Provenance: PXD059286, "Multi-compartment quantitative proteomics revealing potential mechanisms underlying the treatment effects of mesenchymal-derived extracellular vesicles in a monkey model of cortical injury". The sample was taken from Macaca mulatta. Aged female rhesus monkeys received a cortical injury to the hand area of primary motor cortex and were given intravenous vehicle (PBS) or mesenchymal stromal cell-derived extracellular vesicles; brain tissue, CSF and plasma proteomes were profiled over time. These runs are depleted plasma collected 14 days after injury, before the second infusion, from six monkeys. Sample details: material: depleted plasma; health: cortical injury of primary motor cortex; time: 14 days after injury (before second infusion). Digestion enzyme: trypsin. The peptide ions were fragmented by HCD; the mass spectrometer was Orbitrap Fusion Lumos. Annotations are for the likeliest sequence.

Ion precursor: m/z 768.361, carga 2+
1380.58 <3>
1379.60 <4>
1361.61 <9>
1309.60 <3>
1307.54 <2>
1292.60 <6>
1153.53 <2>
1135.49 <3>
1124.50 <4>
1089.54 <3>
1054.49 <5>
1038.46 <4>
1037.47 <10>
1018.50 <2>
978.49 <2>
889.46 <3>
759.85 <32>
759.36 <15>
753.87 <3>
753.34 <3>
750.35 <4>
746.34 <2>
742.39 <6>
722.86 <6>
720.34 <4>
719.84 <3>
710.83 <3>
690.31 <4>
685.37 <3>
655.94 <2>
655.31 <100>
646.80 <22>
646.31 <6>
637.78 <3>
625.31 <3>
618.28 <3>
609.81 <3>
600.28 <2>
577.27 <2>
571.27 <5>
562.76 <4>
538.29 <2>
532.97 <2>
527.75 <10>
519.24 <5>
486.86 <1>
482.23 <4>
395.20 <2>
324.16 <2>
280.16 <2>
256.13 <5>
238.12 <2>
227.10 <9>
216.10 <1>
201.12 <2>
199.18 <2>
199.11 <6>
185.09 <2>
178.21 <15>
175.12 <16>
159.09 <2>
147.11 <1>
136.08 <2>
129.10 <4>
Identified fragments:
y1: 175.12
y9: 1054.49
y9++: 527.75
y10++: 571.27
y12++: 655.31
y13++: 719.84
b2: 227.10
b3: 324.16
b4: 395.20
b5: 482.23
b13: 1361.61
y6-NH3: 746.34
y9-NH3: 1037.47
y9-NH3++: 519.24
y10-NH3: 1124.50
y10-NH3++: 562.76
y12-NH3: 1292.60
y12-H2O++: 646.31
y12-NH3++: 646.80
y13-H2O++: 710.83
b7-H2O: 618.28
a2: 199.11
precursor-H2O++: 759.36
precursor-NH3++: 759.85
int SP: 185.09
int QS: 216.10
int PAS-H2O: 238.12
int PAS: 256.13
y13++ iso1: 720.34
Leading candidate: PEPASPGHQSC[Carbamidomethyl]GRR 85%
Monoisotopic mass: 1534.7059 Da
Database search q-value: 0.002
Neutral mass: 1534.707 Da
Termini: one end was not made by the enzyme